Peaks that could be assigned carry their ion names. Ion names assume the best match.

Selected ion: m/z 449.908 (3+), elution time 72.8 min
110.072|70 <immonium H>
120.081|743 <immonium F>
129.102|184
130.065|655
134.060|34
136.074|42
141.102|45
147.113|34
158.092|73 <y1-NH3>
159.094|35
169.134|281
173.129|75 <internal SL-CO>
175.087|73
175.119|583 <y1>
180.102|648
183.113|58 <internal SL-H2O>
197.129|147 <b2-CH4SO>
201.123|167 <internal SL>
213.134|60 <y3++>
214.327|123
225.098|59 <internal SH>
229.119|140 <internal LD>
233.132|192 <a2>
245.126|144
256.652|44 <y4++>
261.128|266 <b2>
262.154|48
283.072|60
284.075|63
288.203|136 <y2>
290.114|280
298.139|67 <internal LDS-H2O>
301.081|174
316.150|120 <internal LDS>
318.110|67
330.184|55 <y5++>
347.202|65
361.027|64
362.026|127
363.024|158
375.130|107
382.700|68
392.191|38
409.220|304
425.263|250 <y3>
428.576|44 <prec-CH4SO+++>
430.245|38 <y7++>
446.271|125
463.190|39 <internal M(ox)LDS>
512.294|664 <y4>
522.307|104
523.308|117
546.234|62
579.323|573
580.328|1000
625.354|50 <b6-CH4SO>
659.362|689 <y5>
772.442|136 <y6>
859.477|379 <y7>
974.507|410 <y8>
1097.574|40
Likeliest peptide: IM(ox)LDSLFSHLR
Reliability: firm, 99%
Modifications: oxidation on M2 | Calculated monoisotopic mass: 1346.7017 Da | Explained intensity: 49% | Protein match: Sphingomyelin phosphodiesterase (DPMN_009325, A0A9D4RXY7) | Organism: Dreissena polymorpha | Neutral mass: 1346.702 Da

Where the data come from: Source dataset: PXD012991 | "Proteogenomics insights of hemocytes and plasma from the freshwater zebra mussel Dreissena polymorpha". The analysed material came from Dreissena polymorpha. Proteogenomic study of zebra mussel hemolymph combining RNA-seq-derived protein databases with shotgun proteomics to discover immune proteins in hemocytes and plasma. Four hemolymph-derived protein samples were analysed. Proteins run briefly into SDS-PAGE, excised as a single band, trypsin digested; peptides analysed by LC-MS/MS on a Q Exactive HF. The digest was prepared with trypsin.